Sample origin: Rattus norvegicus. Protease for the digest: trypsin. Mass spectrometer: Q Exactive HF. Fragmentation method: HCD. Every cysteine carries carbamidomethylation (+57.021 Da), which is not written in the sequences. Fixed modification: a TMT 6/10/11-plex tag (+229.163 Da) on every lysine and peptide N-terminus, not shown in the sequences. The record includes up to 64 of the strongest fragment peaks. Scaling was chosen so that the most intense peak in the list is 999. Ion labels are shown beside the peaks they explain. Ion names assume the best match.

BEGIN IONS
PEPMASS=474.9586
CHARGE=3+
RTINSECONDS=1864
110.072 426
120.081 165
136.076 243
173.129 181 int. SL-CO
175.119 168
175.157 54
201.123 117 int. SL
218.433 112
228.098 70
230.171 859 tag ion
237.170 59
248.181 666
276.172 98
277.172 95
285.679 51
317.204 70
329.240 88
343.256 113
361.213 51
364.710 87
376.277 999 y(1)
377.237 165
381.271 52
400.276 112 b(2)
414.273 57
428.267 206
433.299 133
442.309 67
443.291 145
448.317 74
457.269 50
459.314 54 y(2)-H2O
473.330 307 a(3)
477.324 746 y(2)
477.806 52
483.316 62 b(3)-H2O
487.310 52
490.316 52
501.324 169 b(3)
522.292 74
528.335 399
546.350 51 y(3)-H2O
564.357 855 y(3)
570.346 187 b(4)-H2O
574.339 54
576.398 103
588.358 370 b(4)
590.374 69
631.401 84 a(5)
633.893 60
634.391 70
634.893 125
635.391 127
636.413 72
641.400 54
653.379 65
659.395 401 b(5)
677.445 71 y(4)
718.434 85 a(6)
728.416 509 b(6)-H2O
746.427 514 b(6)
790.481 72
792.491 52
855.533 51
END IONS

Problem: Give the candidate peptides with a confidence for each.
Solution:
- GLTSASLSTK (confidence 99%)

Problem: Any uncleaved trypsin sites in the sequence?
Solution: There are none.

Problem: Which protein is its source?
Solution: Pituitary homeobox 2 (Pitx2, Q9R0W1), residues 190 to 199 (other genes whose proteins hold it: 1).